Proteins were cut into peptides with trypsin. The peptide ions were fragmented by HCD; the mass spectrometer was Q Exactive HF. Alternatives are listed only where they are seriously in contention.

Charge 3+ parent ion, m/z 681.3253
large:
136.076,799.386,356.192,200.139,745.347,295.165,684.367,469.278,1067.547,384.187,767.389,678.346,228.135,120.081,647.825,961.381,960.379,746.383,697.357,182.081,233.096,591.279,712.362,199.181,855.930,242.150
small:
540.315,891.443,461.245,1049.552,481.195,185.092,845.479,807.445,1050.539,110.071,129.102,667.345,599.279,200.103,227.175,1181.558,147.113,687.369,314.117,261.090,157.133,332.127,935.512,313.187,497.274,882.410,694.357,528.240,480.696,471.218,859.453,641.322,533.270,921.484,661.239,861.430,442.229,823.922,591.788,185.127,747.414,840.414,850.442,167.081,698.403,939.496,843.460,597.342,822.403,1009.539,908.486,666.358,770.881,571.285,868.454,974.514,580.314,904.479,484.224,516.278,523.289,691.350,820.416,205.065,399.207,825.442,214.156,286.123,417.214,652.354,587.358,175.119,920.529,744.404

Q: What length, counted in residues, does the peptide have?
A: Residues: 18.

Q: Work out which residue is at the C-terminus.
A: It is lysine (K).

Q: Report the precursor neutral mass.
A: Result 2040.954 Da; calc: (m/z − 1.00728) × 3.

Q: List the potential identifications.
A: EMALGM[Oxidation]VIGELHPDDRDK (prob. 0.99)

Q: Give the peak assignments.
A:
immonium H 110.07
y1-H2O 129.10
y1 147.11
a2 233.10
int ALG 242.15
b2 261.09
b3-H2O 314.12
b3 332.13
int LGM[Oxidation]V 417.21
b5-H2O 484.22
y4 533.27
y10++ 591.28
y11++ 647.83
y12++ 697.36
y6 745.35
y14-CH4SO++ 767.39
y13++ 770.88
y14++ 799.39
y15++ 855.93
y16-CH4SO++ 859.45
b8 861.43
y7 882.41
y16++ 891.44
y10 1181.56

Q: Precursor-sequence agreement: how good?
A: From the calculated m/z, 681.3276, an error of -3.3 ppm follows.

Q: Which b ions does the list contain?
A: b2, b3 and b8.

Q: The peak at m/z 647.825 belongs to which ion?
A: m/z 647.825 corresponds to y11++, i.e. the last 11 residues (IGELHPDDRDK), charge 2+.

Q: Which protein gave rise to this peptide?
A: Cytochrome b5 (cyb5a, A0A8D3AEH7), residues 76 to 93; number of other genes with the same peptide: 1.